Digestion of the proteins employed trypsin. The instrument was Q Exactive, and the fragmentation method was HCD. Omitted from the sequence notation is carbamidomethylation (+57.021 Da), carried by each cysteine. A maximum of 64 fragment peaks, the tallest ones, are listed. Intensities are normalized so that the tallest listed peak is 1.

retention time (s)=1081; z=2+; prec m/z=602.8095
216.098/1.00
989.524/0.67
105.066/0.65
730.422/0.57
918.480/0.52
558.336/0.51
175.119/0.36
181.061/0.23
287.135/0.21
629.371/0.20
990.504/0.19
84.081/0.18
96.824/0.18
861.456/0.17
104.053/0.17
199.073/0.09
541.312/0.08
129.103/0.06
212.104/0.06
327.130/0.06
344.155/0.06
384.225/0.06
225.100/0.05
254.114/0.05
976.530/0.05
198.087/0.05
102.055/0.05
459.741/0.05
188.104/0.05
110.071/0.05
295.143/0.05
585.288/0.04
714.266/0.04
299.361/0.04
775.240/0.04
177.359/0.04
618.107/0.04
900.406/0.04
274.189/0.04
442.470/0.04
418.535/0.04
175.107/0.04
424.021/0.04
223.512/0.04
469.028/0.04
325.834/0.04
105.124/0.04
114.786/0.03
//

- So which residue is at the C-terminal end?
  Arginine (R)

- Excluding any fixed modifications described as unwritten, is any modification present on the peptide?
  No.

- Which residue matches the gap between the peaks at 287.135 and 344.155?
  The residue mass of glycine (G) is 57.021, which matches the gap of 57.020.

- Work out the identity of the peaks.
  175.119: y1 +R, 558.336: y5, 629.371: y6 +A, 730.422: y7 +T, 861.456: y8 +M, 918.480: y9 +G, 459.741: y9++, 989.524: y10 +A, 216.098: b2 +SQ, 287.135: b3 +A, 344.155: b4 +G, 541.312: y5-NH3, 198.087: b2-H2O, 199.073: b2-NH3, 327.130: b4-NH3, 188.104: a2, 384.225: internal PGTK, 84.081: immonium K-NH3, 104.053: immonium M

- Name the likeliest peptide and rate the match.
  SQAGMTAPGTKR
Reliability: 99%